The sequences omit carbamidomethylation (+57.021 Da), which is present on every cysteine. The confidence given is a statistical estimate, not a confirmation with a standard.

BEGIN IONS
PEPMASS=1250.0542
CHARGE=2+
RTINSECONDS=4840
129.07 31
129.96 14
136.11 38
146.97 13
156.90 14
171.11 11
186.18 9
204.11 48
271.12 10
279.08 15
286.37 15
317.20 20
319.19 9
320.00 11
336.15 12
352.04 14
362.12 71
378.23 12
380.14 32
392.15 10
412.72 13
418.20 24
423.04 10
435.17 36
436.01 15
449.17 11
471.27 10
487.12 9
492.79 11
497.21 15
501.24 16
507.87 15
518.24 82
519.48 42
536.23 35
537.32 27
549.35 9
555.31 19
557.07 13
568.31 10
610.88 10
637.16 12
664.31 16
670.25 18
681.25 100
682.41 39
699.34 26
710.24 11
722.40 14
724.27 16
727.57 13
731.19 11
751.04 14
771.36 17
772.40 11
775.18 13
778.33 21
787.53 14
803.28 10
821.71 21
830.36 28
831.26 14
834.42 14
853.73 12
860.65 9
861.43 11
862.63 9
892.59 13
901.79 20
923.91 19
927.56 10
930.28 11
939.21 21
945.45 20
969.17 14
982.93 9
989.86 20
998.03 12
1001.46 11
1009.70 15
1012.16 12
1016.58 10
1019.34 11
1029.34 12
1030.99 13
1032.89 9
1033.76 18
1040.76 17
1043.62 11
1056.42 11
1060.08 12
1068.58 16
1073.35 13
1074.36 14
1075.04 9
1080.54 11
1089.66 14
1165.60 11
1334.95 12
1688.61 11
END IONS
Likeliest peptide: (carb)-IYDTYIDEEQLQDCDHTIGK, 0.90
Mods: carbamylation on the N-terminus | Chemical formula: C106H159N27O41S | Mass error: +1.2 ppm | Intensity explained: 37% | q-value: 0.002 | Order not fixed by the main ion series: I1-Y2, I6-E8, E9-L11
Assignments: 681.25 is b5-H2O; 518.24 is b4-H2O; 204.11 is y2; 682.41 is b5-H2O M+1; 136.11 is Imm-Y; 435.17 is b3; 536.23 is b4; 129.07 is a1; 830.36 is y7; 699.34 is b5; 418.20 is y4; 945.45 is y8; 317.20 is y3; 555.31 is y5; 670.25 is y6; 722.40 is y12²⁺; 831.26 is y7 M+1; 1073.35 is y9; 146.97 is y1; 1056.42 is b8; 320.00 is b2; 186.18 is y2-H2O

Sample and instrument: The study's record names Rhizobium sp. Leaf68 and Sphingomonas sp. Leaf257. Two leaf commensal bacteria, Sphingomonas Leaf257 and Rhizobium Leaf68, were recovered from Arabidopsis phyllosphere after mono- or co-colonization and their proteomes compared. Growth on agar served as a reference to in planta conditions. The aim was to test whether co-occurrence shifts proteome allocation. enzyme=trypsin. Instrument: Orbitrap Fusion (fragmentation by HCD). Fragment tolerance: 0.5 m/z.